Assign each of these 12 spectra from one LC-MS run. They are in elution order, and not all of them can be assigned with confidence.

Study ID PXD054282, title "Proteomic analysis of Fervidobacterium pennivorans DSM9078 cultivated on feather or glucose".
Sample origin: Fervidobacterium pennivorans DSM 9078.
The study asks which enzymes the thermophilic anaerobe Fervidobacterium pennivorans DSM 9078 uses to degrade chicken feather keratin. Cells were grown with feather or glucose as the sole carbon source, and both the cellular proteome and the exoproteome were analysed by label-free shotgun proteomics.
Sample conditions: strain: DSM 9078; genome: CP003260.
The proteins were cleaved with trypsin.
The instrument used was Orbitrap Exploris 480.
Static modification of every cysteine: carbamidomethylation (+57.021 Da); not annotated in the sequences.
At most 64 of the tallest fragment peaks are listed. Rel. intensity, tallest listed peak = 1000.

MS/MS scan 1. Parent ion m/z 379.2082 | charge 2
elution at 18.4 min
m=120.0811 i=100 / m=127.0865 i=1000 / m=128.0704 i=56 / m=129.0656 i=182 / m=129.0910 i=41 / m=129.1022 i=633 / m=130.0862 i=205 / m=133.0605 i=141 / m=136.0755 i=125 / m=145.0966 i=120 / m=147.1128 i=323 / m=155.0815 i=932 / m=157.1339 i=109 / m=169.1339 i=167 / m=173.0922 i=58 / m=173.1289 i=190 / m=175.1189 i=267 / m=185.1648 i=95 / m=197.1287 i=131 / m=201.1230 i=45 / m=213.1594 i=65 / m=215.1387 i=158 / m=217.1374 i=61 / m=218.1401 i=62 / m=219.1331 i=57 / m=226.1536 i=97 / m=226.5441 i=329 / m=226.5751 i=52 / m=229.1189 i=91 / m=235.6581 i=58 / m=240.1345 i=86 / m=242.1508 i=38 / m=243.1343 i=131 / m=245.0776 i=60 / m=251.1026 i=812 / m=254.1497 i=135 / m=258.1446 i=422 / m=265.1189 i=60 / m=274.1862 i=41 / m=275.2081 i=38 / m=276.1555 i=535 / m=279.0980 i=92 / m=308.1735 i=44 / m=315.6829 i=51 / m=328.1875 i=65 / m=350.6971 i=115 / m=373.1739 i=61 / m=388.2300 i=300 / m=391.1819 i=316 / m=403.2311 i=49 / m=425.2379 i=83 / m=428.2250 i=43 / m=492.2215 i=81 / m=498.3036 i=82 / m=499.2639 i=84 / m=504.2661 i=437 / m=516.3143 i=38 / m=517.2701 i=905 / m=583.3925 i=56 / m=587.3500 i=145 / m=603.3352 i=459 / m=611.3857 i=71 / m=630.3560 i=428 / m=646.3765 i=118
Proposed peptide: GPVIDEK
Assignment confidence: secure, 99%
Runners-up: none close
Calculated mass: 756.4018 Da
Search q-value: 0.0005
Protein match: Lactate dehydrogenase-like oxidoreductase (Ferpe_0663, H9UB98)
Residues: 242-248
Species: Fervidobacterium pennivorans
Peak annotations: y1+ at 147.1128; y2+ at 276.1555; y3+ at 391.1819; y4+ at 504.2661; y5+ at 603.3352; y6++ at 350.6971; b2+ at 155.0815; b3+ at 254.1497; y1-H2O+ at 129.1022; y1-NH3+ at 130.0862; y2-H2O+ at 258.1446; y3-H2O+ at 373.1739; a2+ at 127.0865; a3+ at 226.1536; int PV-CO at 169.1339; int VI-CO at 185.1648; int PV at 197.1287; int ID-CO at 201.1230; int VI at 213.1594; int ID at 229.1189; int DE at 245.0776; int VID at 328.1875; int PVID at 425.2379

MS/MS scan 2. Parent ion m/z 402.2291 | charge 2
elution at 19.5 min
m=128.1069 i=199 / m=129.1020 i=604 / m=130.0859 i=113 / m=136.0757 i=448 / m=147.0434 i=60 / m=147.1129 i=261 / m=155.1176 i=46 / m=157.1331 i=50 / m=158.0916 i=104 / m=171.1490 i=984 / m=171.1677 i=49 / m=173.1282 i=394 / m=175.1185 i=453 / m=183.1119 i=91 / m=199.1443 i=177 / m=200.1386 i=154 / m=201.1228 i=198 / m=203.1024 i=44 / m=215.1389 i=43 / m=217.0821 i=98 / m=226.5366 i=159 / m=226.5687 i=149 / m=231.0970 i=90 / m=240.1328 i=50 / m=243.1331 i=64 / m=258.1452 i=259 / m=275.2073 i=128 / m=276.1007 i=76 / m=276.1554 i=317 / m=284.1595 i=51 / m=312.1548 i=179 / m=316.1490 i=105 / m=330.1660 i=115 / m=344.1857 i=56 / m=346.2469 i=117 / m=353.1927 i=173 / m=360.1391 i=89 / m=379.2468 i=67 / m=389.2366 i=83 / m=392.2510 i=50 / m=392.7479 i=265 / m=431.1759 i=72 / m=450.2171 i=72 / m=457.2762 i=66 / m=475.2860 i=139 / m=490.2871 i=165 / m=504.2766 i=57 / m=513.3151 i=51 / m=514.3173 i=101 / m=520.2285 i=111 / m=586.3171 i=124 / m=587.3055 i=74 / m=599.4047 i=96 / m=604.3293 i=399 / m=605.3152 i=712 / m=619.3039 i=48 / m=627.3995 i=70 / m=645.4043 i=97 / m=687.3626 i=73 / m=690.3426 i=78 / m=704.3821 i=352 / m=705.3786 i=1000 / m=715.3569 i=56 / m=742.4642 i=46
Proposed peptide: VVDTIEK
Assignment confidence: secure, 99%
Runners-up: none close
Calculated mass: 802.4436 Da
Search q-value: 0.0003
Protein match: Glyceraldehyde-3-phosphate dehydrogenase (Ferpe_0274, H9UA72)
Residues: 321-327
Species: Fervidobacterium pennivorans
Peak annotations: y1+ at 147.1129; y2+ at 276.1554; y3+ at 389.2366; y4+ at 490.2871; y5+ at 605.3152; y6+ at 704.3821; b2+ at 199.1443; y1-H2O+ at 129.1020; y1-NH3+ at 130.0859; y2-H2O+ at 258.1452; y5-H2O+ at 587.3055; y6-NH3+ at 687.3626; y6-NH3++ at 344.1857; a2+ at 171.1490; int DTI-H2O at 312.1548; int VDT at 316.1490; int DTI at 330.1660

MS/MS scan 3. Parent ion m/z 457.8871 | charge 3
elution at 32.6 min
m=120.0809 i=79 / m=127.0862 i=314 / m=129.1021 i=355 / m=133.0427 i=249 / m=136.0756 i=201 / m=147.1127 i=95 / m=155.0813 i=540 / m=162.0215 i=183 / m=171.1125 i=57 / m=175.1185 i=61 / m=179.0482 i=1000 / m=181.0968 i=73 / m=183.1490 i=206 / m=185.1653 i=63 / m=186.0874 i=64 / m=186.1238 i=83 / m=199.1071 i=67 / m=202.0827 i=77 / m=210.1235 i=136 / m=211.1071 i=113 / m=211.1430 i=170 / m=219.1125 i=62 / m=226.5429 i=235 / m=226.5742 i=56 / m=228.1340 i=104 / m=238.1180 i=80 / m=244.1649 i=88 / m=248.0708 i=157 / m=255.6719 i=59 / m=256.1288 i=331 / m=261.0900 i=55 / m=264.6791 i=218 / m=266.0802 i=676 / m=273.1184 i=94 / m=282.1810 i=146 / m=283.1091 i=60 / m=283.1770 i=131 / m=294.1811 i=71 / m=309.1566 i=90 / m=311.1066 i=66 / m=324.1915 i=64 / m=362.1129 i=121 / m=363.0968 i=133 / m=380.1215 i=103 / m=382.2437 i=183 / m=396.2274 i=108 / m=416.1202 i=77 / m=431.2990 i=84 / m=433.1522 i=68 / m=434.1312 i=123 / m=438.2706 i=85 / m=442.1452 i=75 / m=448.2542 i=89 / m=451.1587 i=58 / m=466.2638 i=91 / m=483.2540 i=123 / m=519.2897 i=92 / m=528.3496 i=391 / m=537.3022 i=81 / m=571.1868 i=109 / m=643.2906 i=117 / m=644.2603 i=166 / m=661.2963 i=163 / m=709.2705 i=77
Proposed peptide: M(+15.99)YMEMAAPGKVK
Assignment confidence: favoured, 80%
Runners-up: MYM(+15.99)EMAAPGKVK [outside chance, 10%]
Peak annotations under the best match: y1+ at 147.1127; y4+ at 431.2990; y5+ at 528.3496; y5++ at 264.6791; b2+ at 311.1066; b3+ at 442.1452; b4+ at 571.1868; y1-H2O+ at 129.1021; b6-CH4SO+ at 709.2705; a2+ at 283.1091; imm(Y) at 136.0756

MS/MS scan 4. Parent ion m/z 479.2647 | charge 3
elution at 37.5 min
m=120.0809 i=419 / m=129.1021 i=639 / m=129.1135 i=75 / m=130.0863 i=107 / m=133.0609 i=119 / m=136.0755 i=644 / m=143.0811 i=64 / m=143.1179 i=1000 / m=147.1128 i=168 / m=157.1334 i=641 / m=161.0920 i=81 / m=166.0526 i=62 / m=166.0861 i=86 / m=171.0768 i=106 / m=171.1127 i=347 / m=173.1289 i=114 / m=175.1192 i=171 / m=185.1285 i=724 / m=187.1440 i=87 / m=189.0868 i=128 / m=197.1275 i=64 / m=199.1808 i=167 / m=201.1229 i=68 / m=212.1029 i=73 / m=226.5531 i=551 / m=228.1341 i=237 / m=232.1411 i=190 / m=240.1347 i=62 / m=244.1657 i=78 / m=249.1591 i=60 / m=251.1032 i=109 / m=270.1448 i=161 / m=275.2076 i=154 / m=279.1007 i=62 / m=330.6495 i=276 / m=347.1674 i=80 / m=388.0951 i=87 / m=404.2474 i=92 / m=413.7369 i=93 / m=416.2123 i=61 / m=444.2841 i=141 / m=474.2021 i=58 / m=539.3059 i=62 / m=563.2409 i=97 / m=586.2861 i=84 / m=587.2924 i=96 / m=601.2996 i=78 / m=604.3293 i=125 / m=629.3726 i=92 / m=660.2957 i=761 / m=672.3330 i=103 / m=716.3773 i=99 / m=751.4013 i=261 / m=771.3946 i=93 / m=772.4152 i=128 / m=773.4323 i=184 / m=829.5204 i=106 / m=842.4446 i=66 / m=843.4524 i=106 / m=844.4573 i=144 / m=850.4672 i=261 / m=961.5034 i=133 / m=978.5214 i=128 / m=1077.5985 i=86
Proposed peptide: AVSTVQVFAEEKK
Assignment confidence: secure, 99%
Runners-up: none close
Calculated mass: 1434.7718 Da
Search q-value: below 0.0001
Protein match: histidine kinase (Ferpe_0203, H9UA11)
Residues: 325-337
Species: Fervidobacterium pennivorans
Peak annotations: y1+ at 147.1128; y2+ at 275.2076; y3+ at 404.2474; y5+ at 604.3293; y6+ at 751.4013; y7+ at 850.4672; y8+ at 978.5214; y9+ at 1077.5985; y9++ at 539.3059; b2+ at 171.1127; y1-H2O+ at 129.1021; y1-NH3+ at 130.0863; y8-NH3+ at 961.5034; b3-H2O+ at 240.1347; a2+ at 143.1179; int STVQ at 416.2123; imm(F) at 120.0809

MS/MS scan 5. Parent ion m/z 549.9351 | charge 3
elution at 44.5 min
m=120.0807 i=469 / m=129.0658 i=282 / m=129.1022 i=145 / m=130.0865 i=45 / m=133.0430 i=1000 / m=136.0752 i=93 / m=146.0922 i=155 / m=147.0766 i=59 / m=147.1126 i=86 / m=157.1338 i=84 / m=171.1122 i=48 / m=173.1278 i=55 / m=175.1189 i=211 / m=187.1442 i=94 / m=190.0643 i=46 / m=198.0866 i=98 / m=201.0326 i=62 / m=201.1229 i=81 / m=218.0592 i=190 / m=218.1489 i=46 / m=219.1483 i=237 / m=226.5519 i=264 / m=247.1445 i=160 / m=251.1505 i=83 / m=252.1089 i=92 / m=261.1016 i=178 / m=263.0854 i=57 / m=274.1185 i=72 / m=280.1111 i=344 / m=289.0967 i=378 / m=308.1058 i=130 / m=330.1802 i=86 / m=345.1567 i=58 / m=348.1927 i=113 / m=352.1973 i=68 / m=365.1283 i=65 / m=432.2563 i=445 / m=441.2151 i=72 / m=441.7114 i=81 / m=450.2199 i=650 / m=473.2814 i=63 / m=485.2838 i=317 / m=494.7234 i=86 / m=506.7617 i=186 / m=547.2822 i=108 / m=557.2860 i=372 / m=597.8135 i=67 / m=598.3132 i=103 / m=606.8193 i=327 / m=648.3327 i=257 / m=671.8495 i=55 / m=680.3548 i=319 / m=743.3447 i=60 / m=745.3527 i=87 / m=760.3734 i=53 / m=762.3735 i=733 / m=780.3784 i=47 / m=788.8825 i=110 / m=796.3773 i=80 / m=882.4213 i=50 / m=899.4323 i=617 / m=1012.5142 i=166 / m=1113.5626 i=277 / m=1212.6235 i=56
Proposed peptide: AGCFVTLHNTDGSLR
Assignment confidence: secure, 99%
Runners-up: none close
Calculated mass: 1646.7835 Da
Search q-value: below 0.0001
Protein match: AMMECR1 domain-containing protein (Ferpe_1949, H9UEQ5)
Residues: 40-54
Species: Fervidobacterium pennivorans
Peak annotations: y1+ at 175.1189; y4+ at 432.2563; y5+ at 547.2822; y6+ at 648.3327; y7+ at 762.3735; y8+ at 899.4323; y8++ at 450.2199; y9+ at 1012.5142; y9++ at 506.7617; y10+ at 1113.5626; y10++ at 557.2860; y11+ at 1212.6235; y11++ at 606.8193; y12++ at 680.3548; y13++ at 760.3734; y14++ at 788.8825; b2+ at 129.0658; b3+ at 289.0967; y7-NH3+ at 745.3527; y8-H2O++ at 441.2151; y8-NH3++ at 441.7114; y11-H2O++ at 597.8135; a3+ at 261.1016; int VT-CO at 173.1278; int GC-CO at 190.0643; int VT at 201.1229; int GC at 218.0592; int FV-CO at 219.1483; int FV at 247.1445; int LH at 251.1505; int HN at 252.1089; int CF-CO at 280.1111; int CF at 308.1058; int FVT-H2O at 330.1802; int FVT at 348.1927; int TLH at 352.1973; int GCF at 365.1283; imm(F) at 120.0807; imm(C(cam)) at 133.0430

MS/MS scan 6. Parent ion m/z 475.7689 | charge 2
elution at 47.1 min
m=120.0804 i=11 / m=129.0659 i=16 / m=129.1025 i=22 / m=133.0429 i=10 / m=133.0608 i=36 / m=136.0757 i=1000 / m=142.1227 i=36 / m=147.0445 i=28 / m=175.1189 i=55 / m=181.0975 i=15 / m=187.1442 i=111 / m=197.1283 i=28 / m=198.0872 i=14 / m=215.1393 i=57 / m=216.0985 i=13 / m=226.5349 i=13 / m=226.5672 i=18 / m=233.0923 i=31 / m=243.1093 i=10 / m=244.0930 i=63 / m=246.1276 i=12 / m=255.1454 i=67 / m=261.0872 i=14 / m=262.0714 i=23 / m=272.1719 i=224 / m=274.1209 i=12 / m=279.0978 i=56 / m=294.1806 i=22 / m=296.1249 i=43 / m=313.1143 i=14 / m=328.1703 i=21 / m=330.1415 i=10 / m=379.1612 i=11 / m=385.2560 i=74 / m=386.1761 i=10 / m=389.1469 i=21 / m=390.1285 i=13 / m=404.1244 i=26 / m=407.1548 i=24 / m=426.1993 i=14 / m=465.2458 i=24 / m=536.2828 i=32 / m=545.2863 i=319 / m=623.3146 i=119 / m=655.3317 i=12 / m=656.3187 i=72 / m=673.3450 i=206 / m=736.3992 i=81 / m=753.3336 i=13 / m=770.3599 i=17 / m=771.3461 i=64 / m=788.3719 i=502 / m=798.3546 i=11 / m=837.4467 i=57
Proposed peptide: ITISAGNFK
Assignment confidence: probable, 90%
Runners-up: none close
Calculated mass: 949.5233 Da
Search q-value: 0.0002
Protein match: Uncharacterized protein (Ferpe_1999, H9UEV4)
Residues: 393-401
Species: Fervidobacterium pennivorans
Peak annotations: y2+ at 294.1806; y4+ at 465.2458; y5+ at 536.2828; y6+ at 623.3146; y7+ at 736.3992; y8+ at 837.4467; b2+ at 215.1393; y1-H2O+ at 129.1025; b2-H2O+ at 197.1283; a2+ at 187.1442; imm(F) at 120.0804

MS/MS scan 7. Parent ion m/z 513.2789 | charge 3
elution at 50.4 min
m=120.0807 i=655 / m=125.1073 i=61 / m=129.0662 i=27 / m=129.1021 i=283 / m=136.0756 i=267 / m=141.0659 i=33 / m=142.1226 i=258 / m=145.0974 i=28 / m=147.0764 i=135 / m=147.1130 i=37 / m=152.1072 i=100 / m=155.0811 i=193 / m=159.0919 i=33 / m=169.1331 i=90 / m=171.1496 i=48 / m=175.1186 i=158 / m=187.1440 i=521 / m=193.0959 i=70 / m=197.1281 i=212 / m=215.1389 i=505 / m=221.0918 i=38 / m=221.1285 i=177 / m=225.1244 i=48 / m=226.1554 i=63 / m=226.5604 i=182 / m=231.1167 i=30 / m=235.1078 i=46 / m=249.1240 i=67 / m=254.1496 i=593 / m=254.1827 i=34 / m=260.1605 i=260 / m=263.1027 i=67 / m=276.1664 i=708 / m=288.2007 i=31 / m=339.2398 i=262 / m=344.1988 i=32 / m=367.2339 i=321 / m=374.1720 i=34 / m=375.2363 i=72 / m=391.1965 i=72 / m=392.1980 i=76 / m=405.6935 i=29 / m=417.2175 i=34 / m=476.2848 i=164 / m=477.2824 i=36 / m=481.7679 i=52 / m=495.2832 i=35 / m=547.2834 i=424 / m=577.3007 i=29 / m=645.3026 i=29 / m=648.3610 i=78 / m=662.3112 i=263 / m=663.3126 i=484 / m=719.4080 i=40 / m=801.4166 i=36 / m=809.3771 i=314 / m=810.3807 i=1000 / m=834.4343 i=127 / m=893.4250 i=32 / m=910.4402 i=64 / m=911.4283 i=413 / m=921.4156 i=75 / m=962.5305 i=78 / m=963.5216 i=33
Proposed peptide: ELGYIKDATATSLR
Assignment confidence: secure, 99%
Runners-up: none close
Calculated mass: 1536.8148 Da
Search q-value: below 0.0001
Protein match: Transcriptional regulator (Ferpe_0847, H9UBS0)
Residues: 45-58
Species: Fervidobacterium pennivorans
Peak annotations: y1+ at 175.1186; y2+ at 288.2007; y3+ at 375.2363; y4+ at 476.2848; y7+ at 719.4080; y8+ at 834.4343; y9+ at 962.5305; y9++ at 481.7679; b2-H2O+ at 225.1244; b7-H2O+ at 801.4166; a2+ at 215.1389; imm(Y) at 136.0756
Likely also present: LTFDGVDTR (2+, m/z 512.26): y2+ at 276.1664; y3+ at 391.1965; y5+ at 547.2834; y6+ at 662.3112; y7+ at 809.3771

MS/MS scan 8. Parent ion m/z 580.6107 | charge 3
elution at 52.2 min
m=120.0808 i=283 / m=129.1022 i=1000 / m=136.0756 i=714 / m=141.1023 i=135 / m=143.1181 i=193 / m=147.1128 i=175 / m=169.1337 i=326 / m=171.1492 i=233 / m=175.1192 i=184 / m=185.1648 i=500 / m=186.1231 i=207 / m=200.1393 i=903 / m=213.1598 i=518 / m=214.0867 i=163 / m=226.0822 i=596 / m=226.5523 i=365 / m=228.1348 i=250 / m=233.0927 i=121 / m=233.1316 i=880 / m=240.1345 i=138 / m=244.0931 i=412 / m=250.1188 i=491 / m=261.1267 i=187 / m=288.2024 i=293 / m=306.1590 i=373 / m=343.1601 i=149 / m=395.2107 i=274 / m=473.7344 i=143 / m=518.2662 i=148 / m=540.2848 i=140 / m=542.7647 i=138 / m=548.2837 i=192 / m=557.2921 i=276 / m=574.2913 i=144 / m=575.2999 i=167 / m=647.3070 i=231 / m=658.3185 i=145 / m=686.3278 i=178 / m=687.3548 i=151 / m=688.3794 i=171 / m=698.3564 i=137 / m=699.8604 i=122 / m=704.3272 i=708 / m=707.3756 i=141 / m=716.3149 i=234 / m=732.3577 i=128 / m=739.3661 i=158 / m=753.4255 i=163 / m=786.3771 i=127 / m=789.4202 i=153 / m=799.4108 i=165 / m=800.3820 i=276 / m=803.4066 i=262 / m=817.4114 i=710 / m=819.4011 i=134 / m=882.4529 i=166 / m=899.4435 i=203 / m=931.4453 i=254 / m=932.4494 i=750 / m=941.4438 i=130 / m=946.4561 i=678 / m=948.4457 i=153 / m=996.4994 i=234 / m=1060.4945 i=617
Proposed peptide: NYFM(+15.99)KVQDYMEKK
Assignment confidence: probable, 90%
Runners-up: none close
Calculated mass: 1738.8059 Da
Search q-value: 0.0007
Protein match: Amidohydrolase, imidazolonepropionase (Ferpe_0662, H9UB97)
Residues: 178-190
Species: Fervidobacterium pennivorans
Peak annotations: y1+ at 147.1128; y5+ at 698.3564; y7+ at 941.4438; y10++ at 658.3185; y1-H2O+ at 129.1022; y4-NH3+ at 518.2662; a2+ at 250.1188; imm(F) at 120.0808; imm(Y) at 136.0756

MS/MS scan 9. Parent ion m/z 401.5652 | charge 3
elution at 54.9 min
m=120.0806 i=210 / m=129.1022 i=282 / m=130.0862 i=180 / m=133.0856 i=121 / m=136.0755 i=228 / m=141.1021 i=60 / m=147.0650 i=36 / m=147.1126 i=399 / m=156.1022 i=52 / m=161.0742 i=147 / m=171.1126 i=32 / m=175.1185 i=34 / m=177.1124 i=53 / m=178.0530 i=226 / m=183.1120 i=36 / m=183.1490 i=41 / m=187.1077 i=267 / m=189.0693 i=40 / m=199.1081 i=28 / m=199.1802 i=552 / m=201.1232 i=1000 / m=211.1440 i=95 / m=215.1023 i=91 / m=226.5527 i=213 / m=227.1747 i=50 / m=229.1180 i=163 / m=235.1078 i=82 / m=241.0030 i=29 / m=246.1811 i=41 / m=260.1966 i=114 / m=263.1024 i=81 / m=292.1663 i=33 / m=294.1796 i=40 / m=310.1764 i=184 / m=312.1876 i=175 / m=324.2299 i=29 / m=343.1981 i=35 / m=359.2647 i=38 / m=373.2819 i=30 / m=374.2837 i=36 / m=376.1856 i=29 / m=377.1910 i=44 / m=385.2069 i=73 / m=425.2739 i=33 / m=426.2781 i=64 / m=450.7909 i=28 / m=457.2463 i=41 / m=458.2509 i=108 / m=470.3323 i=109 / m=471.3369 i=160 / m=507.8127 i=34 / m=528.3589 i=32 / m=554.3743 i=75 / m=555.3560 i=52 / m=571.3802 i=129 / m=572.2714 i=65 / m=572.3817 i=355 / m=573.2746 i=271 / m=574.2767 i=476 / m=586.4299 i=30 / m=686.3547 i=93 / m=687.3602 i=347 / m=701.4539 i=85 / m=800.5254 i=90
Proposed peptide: GMDVVDKVLVK
Assignment confidence: probable, 90%
Runners-up: none close
Calculated mass: 1201.6740 Da
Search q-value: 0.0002
Protein match: CBS domain-containing protein (Ferpe_1130, H9UCI8)
Residues: 268-278
Species: Fervidobacterium pennivorans
Peak annotations: y1+ at 147.1126; y2+ at 246.1811; y3+ at 359.2647; y5+ at 586.4299; y6+ at 701.4539; y7+ at 800.5254; y9++ at 507.8127; b2+ at 189.0693; y1-H2O+ at 129.1022; y1-NH3+ at 130.0862; a2+ at 161.0742

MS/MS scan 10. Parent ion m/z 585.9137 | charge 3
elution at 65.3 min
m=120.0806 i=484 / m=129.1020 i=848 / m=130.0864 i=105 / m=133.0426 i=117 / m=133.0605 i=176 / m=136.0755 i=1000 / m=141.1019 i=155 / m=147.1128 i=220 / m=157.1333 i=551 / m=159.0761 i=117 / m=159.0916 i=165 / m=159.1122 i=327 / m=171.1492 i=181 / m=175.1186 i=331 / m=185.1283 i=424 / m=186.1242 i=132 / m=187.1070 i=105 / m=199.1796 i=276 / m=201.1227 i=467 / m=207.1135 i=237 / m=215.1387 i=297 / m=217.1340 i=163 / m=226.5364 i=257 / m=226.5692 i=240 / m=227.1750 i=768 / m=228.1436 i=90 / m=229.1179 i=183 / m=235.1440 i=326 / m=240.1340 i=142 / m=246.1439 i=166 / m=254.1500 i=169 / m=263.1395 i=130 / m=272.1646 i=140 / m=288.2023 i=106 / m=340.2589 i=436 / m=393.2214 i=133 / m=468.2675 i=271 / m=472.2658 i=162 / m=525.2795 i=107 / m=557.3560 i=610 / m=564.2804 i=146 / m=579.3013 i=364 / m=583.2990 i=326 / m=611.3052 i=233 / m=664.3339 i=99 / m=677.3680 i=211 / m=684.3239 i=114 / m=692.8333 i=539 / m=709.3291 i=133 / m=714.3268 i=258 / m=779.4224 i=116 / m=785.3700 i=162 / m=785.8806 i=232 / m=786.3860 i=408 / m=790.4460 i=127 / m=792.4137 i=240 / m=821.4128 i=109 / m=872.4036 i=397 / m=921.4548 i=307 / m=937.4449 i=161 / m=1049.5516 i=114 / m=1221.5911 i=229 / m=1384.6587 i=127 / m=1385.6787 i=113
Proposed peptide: DNCM(+15.99)SFLSAMDGVHR
Assignment confidence: probable, 90%
Runners-up: none close
Calculated mass: 1754.7175 Da
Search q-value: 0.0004
Protein match: Methyl-accepting chemotaxis protein (Ferpe_0419, H9UAL6)
Residues: 89-103
Species: Fervidobacterium pennivorans
Peak annotations: y1+ at 175.1186; y4+ at 468.2675; y5+ at 583.2990; y7+ at 785.3700; y8+ at 872.4036; imm(F) at 120.0806; imm(C(cam)) at 133.0426
Likely also present: LASVYGDKENVWAFR (3+, m/z 585.63): b2+ at 185.1283; y3+ at 393.2214; y4+ at 579.3013; y6+ at 792.4137; y7+ at 921.4548; y8+ at 1049.5516; y10+ at 1221.5911; y11+ at 1384.6587

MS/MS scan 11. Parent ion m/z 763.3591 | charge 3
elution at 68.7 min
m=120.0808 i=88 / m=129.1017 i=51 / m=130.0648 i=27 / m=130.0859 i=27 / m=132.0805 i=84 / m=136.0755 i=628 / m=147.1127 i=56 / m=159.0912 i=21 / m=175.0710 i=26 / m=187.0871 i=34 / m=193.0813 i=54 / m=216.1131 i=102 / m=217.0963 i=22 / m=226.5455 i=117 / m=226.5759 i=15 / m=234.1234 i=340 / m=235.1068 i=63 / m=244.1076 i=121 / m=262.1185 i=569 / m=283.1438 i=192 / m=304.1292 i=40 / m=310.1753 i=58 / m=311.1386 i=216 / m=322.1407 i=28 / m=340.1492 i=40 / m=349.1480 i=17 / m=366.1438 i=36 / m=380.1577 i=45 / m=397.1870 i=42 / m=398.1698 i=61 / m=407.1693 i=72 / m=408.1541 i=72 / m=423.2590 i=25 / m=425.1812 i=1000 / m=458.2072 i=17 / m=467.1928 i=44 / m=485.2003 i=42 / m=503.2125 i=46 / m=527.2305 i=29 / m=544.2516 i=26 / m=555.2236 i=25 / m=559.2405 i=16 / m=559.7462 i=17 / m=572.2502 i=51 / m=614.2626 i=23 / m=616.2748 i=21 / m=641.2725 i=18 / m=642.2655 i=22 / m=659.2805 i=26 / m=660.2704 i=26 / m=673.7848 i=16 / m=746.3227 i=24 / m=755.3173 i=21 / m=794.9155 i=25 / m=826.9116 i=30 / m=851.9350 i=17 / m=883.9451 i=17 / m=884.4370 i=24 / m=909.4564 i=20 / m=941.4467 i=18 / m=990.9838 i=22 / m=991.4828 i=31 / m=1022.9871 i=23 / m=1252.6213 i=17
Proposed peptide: GWYDNPM(+15.99)RPGHDFYILYK
Assignment confidence: probable, 90%
Runners-up: none close
Calculated mass: 2287.0521 Da
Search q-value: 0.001
Protein match: ABC-type dipeptide transport system, periplasmic component (Ferpe_0761, H9UBI5)
Residues: 596-613
Species: Fervidobacterium pennivorans
Peak annotations: y1+ at 147.1127; y2+ at 310.1753; y3+ at 423.2590; y10+ at 1252.6213; y13++ at 826.9116; y14++ at 883.9451; y15++ at 941.4467; y16++ at 1022.9871; b2+ at 244.1076; b3+ at 407.1693; y1-H2O+ at 129.1017; y1-NH3+ at 130.0859; y13-CH4SO++ at 794.9155; y14-CH4SO++ at 851.9350; y16-CH4SO++ at 990.9838; a2+ at 216.1131; imm(F) at 120.0808; imm(Y) at 136.0755; imm(W) at 159.0912; y16-CH4SO++ isotope at 991.4828

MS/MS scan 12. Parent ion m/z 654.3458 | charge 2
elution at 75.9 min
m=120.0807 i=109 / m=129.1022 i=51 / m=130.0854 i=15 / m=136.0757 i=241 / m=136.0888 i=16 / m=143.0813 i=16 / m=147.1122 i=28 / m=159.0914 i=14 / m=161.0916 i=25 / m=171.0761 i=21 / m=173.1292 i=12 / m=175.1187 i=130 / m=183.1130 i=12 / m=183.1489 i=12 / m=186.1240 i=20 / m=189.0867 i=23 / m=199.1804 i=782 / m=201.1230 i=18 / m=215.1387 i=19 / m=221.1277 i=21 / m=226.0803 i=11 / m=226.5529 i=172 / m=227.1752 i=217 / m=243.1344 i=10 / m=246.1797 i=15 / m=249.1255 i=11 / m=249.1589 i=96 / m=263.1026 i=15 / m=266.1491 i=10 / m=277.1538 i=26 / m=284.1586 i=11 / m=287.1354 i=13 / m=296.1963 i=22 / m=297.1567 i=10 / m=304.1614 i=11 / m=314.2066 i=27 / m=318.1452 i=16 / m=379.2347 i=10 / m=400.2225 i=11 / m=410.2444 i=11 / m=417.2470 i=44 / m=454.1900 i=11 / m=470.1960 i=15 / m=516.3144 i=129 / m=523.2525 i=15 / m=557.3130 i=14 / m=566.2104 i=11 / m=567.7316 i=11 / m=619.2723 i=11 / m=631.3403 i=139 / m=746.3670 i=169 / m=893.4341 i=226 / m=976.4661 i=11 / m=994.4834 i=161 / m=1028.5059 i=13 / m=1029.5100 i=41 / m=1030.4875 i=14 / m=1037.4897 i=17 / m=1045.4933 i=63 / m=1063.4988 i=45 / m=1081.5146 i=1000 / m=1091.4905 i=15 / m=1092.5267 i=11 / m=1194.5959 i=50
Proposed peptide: LISTFDDVLER
Assignment confidence: secure, 99%
Runners-up: none close
Calculated mass: 1306.6769 Da
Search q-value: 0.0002
Protein match: Arginine--tRNA ligase (argS, H9UA12)
Residues: 464-474
Species: Fervidobacterium pennivorans
Peak annotations: y1+ at 175.1187; y2+ at 304.1614; y3+ at 417.2470; y4+ at 516.3144; y5+ at 631.3403; y6+ at 746.3670; y7+ at 893.4341; y8+ at 994.4834; y9+ at 1081.5146; y10+ at 1194.5959; b2+ at 227.1752; b3+ at 314.2066; y2-NH3+ at 287.1354; y3-NH3+ at 400.2225; y8-H2O+ at 976.4661; y9-H2O+ at 1063.4988; b3-H2O+ at 296.1963; a2+ at 199.1804; int ST-CO at 161.0916; int ST-H2O at 171.0761; int IS-CO at 173.1292; int IS-H2O at 183.1130; int ST at 189.0867; int IS at 201.1230; int LE-CO at 215.1387; int TF-CO at 221.1277; int LE at 243.1344; int TF at 249.1255; int FD at 263.1026; imm(F) at 120.0807